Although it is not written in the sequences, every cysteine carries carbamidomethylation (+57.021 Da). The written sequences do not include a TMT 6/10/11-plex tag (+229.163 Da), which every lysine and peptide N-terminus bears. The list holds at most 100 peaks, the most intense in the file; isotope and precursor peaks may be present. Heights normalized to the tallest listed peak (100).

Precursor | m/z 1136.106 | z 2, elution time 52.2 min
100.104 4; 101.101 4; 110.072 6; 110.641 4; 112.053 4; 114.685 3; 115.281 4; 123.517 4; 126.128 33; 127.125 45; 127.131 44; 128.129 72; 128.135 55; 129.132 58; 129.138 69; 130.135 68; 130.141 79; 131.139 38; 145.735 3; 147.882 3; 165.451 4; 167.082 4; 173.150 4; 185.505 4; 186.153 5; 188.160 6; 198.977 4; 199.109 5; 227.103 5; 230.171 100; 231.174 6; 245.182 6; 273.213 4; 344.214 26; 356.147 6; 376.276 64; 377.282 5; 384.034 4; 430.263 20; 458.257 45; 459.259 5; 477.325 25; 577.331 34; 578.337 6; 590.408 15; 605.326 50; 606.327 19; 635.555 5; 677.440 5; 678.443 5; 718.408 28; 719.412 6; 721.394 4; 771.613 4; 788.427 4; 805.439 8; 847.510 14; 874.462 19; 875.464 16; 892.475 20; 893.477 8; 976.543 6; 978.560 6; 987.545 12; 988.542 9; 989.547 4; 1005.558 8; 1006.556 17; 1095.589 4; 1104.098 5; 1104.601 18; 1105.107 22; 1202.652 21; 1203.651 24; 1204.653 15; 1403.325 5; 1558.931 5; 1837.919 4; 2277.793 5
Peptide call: NNFLSSLPEEM(ox)SSLTK - 99%
PTMs: oxidation on M11
Formula: C93[13C]8H165N21[15N]2O33S
Monoisotopic mass: 2270.1870 Da
Bonds covered: 11 of 15
Taxon: Mus musculus
Residues the ladder does not order: P8-S12
Interpreted peaks:
376.276,y(1)
477.325,y(2)
590.408,y(3)
677.440,y(4)
344.214,b(1)
458.257,b(2)
605.326,b(3)
718.408,b(4)
805.439,b(5)
892.475,b(6)
1005.558,b(7)
847.510,y(6)-CH4SO
1202.652,y(9)-CH4SO
874.462,b(6)-H2O
987.545,b(7)-H2O
430.263,a(2)
577.331,a(3)
1104.098,precursor-CH4SO++
199.109,int(PE-CO)
227.103,int(PE)
356.147,int(PEE)
230.171,whole tag
126.128,reporter ion
127.125,reporter ion
127.131,reporter ion
128.129,reporter ion
128.135,reporter ion
129.132,reporter ion
129.138,reporter ion
130.135,reporter ion
130.141,reporter ion
131.139,reporter ion
231.174,whole tag isotope
377.282,y(1) isotope
459.259,b(2) isotope
578.337,a(3) isotope
606.327,b(3) isotope
719.412,b(4) isotope
875.464,b(6)-H2O isotope
893.477,b(6) isotope
988.542,b(7)-H2O isotope
989.547,b(7)-H2O 2nd isotope
1203.651,y(9)-CH4SO isotope
1204.653,y(9)-CH4SO 2nd isotope

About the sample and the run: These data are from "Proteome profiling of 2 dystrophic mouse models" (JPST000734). Sample organism: Mus musculus. Sample conditions: strain: C57BL/6 background; material: tibialis anterior muscle; health: mixed: healthy and Duchenne muscular dystrophy models; time: 16 weeks of age; multiplexed genotypes: wild type, mdx, mdx52 (3 mice each); fraction: IEF fraction 54. The protein sample was treated with trypsin for digestion. Spectra were recorded on Q Exactive using HCD fragmentation.